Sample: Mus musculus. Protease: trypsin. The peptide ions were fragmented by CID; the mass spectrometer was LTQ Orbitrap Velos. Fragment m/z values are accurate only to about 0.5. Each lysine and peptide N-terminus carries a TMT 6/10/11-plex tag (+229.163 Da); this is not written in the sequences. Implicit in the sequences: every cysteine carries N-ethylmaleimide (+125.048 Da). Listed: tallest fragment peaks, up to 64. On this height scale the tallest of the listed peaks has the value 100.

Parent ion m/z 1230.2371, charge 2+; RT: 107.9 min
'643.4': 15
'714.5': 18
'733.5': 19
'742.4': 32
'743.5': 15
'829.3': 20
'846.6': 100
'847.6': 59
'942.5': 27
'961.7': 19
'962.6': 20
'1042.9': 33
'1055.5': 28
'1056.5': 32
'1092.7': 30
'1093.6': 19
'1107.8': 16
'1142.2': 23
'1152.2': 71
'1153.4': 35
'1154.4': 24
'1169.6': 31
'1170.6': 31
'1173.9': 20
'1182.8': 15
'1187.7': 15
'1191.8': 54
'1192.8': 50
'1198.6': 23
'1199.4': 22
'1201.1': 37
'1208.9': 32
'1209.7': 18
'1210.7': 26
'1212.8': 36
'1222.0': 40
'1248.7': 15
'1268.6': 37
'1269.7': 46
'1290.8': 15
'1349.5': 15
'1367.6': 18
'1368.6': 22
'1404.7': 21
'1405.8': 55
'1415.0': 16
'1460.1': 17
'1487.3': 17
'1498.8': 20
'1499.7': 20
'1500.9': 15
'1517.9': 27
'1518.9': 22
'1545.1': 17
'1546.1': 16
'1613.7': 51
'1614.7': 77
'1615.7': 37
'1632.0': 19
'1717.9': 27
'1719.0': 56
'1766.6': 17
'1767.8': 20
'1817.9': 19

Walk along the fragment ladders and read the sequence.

A neutral mass of 2458.460 Da follows from the precursor at m/z 1230.2371 with charge 2+.

y series (read from the C-terminus; start 19.018, water plus a proton):
y2 733.5: +714.5 = perhaps K(+229.16) + K(+229.16)
y3 846.6: +113.1 = L/I
y4 961.7: +115.1 = D
y5 1092.7: +131.0 = M
y6 1191.8: +99.1 = V
y7 1290.8: +99.0 = V
y8 1404.7: +113.9 = N
y9 1517.9: +113.2 = L/I
y11 1717.9: +200.0 = maybe A + E, or L/I + S, or T + V; order not shown
Last y ion to whole peptide (MH+): 741.6 = a gap that this step does not resolve

From a start of one proton (1.007), the b ions read from the N-terminal end:
b? 643.4: +642.4 = a gap that this step does not resolve
b? 742.4: +99.0 = V
b? 829.3: +86.9 = S
b? 942.5: +113.2 = L/I
b? 1055.5: +113.0 = L/I
b? 1169.6: +114.1 = N
b? 1268.6: +99.0 = V
b? 1367.6: +99.0 = V
b? 1498.8: +131.2 = M
b? 1613.7: +114.9 = D
Remainder from the last b ion to MH+ minus water: 827.8 = a gap that this step does not resolve

Reading, N- to C-terminus: <642.4>VSLLNVVMDL<714.5> (unresolved stretches are given as masses). Each L may be isoleucine.

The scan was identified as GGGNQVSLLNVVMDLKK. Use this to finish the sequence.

Gap 642.4 -> [TMT6plex]-GGGNQ (642.329)
Gap 714.5 -> K[TMT6plex]K[TMT6plex] (714.516)
The peptide's calculated mass is 2458.455 Da.

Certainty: almost certain
What each peak is: 733.5 [y2], 846.6 [y3], 961.7 [y4], 1092.7 [y5], 1191.8 [y6], 1290.8 [y7], 1404.7 [y8], 1517.9 [y9], 1717.9 [y11], 643.4 [b5], 742.4 [b6], 829.3 [b7], 942.5 [b8], 1055.5 [b9], 1169.6 [b10], 1268.6 [b11], 1367.6 [b12], 1498.8 [b13], 1613.7 [b14], 714.5 [a6], 743.5 [b6 M+1], 847.6 [y3 M+1], 1093.6 [y5 M+1], 1192.8 [y6 M+1], 1499.7 [b13 M+1], 1518.9 [y9 M+1]